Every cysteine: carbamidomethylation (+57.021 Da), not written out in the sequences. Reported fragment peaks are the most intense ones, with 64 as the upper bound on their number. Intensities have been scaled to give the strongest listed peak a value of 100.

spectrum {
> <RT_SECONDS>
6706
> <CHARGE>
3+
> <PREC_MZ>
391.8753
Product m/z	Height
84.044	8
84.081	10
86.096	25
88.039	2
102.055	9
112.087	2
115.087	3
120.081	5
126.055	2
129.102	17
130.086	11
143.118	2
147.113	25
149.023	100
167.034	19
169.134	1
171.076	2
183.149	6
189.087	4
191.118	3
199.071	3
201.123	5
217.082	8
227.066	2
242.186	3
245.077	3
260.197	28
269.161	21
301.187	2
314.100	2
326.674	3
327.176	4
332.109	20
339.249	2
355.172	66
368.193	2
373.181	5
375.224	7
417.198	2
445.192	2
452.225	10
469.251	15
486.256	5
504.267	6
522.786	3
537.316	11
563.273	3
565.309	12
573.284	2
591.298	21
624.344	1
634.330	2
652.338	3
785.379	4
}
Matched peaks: 147.113 y1 +K | 260.197 y2 +I | 375.224 y3 +D | 504.267 y4 +E | 591.298 y5 +S | 522.786 y9++ | 217.082 b2 +ES | 373.181 b3 +R | 129.102 y1-H2O | 130.086 y1-NH3 | 242.186 y2-H2O | 486.256 y4-H2O | 573.284 y5-H2O | 199.071 b2-H2O | 355.172 b3-H2O | 452.225 b4-H2O | 565.309 b5-H2O | 652.338 b6-H2O | 326.674 b6-H2O++ | 102.055 a1 | 189.087 a2 | 201.123 IS internal | 227.066 ED-H2O internal | 245.077 ED internal | 314.100 SED-H2O internal | 332.109 SED internal | 445.192 ISED internal | 84.044 imm. E-H2O | 84.081 imm. K-NH3 | 86.096 imm. L/I | 88.039 imm. D | 112.087 imm. R-NH3
Possible peptides:
  ESRPISEDIK 99%
Mods: none | Mass error: +0.3 ppm | Matched intensity: 61% | Backbone bonds with an ion: 8 of 9 | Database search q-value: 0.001 | Taxon: Helicobacter pylori | Residues the ladder does not order: P4-I5

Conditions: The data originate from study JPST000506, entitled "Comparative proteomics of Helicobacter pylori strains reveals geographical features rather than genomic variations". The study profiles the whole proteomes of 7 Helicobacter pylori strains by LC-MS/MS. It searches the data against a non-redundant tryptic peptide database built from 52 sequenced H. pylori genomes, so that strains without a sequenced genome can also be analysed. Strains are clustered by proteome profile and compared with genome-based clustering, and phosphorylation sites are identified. Sample conditions: organism: Helicobacter pylori. The peptides result from digestion with trypsin.